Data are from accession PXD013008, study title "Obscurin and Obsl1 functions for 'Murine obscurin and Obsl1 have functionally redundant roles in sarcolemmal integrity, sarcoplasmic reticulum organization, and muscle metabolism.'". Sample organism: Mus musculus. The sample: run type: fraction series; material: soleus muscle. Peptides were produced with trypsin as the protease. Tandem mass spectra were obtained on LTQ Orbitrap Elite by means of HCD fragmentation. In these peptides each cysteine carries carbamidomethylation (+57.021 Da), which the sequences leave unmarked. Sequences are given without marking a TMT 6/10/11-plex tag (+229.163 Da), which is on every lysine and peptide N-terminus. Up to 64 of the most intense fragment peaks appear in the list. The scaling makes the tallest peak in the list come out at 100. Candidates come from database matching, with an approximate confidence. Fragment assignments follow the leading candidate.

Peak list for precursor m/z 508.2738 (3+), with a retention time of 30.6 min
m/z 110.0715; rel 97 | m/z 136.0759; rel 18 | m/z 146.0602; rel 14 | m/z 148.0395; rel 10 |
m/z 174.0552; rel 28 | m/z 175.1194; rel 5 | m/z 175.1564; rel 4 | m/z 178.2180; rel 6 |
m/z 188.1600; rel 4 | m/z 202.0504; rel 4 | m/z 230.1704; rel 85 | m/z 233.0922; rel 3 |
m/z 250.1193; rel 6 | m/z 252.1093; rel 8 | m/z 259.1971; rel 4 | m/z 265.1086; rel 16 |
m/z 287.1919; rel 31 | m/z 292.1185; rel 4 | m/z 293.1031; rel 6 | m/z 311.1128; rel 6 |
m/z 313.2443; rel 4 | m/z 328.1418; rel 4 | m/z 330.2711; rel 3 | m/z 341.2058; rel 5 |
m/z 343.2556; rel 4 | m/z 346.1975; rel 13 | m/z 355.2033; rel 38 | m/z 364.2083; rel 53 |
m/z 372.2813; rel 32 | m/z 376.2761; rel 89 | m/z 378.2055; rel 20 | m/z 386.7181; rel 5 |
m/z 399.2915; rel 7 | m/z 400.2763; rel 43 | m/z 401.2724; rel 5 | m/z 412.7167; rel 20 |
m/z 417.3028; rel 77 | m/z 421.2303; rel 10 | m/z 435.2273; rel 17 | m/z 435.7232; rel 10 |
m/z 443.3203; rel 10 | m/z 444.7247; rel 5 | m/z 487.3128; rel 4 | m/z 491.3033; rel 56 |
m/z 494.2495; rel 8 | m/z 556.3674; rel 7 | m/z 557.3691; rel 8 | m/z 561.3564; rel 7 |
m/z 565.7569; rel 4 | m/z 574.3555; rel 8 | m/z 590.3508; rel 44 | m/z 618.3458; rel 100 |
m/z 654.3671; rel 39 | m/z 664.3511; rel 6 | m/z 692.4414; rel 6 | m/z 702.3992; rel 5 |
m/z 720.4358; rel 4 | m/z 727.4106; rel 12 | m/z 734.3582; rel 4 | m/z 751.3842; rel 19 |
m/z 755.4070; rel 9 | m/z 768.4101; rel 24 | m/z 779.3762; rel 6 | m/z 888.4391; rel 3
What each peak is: 110.0715 H immonium | 136.0759 Y immonium | 230.1704 tag ion | 252.1093 internal HN | 259.1971 a1 | 287.1919 b1 | 372.2813 a2 | 376.2761 y1 | 378.2055 b4^2 | 400.2763 b2 | 435.2273 b5^2 | 444.7247 y5-17^2 | 491.3033 y2 | 565.7569 b7-17^2 | 590.3508 a3 | 618.3458 b3 | 654.3671 y3 | 727.4106 a4 | 751.3842 y4-17 | 755.4070 b4 | 768.4101 y4 | 888.4391 y5-17
Proposed sequence: GIW(+31.99)HNYDK
Reliability: 0.90
Modified residues: dioxidation on W3
Elemental formula: C64[13C]8H105N15[15N]2O19
Theoretical neutral mass: 1521.7982 Da
Error: +0.9 ppm
Intensity explained: 63%
Cleavages seen: 7 of 7
Source protein: Creatine kinase S-type, mitochondrial (Ckmt2, Q6P8J7)
Taxon: Mus musculus
Measured neutral mass: 1521.800 Da
Residues the ladder does not order: none